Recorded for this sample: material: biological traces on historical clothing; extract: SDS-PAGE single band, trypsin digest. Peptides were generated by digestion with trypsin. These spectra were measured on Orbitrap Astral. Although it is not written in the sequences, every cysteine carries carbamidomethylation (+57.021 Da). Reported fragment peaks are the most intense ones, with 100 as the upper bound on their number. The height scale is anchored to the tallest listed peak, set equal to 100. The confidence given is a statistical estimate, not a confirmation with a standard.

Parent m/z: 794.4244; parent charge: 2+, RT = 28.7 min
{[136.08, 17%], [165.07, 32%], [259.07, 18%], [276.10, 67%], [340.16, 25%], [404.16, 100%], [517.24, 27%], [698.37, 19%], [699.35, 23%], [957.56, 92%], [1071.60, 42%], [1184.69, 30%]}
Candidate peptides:
  M(ox)QQLNPSEISALIK (prob. 90%)
Modified residues: oxidation on M1
Molecular formula: C68H118N18O23S
Calculated monoisotopic mass: 1586.8338 Da
Precursor mass error: +0.3 ppm
Bonds covered: 4 of 13
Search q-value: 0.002
Stretches of unproven order: M1-Q2, P6-K14
Interpreted peaks: 957.56 y9 | 1071.60 y10 | 1184.69 y11 | 276.10 b2 | 404.16 b3 | 517.24 b4 | 259.07 b2-NH3 | 340.16 b3-CH4SO